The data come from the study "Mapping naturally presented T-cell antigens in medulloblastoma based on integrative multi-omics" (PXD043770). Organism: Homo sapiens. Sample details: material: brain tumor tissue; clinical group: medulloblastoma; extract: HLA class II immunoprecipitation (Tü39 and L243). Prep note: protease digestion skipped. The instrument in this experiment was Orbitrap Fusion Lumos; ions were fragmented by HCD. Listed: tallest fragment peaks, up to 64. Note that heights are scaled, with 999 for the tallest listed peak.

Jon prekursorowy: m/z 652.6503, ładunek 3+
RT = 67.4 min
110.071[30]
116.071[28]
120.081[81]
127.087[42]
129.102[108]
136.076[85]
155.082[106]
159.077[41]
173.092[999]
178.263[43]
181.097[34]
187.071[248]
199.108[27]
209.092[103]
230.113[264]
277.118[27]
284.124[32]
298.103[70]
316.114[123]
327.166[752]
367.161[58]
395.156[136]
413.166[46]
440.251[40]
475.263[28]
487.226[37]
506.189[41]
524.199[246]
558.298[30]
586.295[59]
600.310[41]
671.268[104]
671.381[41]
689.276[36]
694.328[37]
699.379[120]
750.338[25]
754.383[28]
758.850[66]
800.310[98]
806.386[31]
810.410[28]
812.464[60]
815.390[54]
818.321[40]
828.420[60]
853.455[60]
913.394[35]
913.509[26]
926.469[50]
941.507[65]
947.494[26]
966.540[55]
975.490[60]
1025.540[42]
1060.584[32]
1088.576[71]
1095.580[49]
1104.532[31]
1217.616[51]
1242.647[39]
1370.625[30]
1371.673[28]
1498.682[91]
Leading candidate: EPGEEFEIVDRSQLPGPG (confident, 99%)
Calculated mass: 1954.9272 Da | Precursor error: +0.9 ppm | Matched intensity: 72% | Bonds covered: 10 of 17 | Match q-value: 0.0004 | Source protein: RUN and FYVE domain-containing protein 1 (RUFY1, Q96T51) | Protein positions: 31-48
Marked peaks: imm(F) = 120.081; y2-H2O = 155.082; internal GE-CO = 159.077; y2 = 173.092; internal GE = 187.071; a2 = 199.108; b2-H2O = 209.092; y3 = 230.113; internal EF = 277.118; b3 = 284.124; internal GEE-H2O = 298.103; internal GEE = 316.114; y4 = 327.166; b4-H2O = 395.156; b4 = 413.166; y5 = 440.251; internal DRSQ = 487.226; b5-H2O = 524.199; b6-H2O = 671.268; b6 = 689.276; b13-NH3^2+ = 750.338; b13^2+ = 758.850; b7-H2O = 800.310; b14-H2O^2+ = 806.386; b14^2+ = 815.390; b7 = 818.321; b8-H2O = 913.394; y9 = 926.469; y10 = 1025.540; b12-H2O = 1370.625; b13-H2O = 1498.682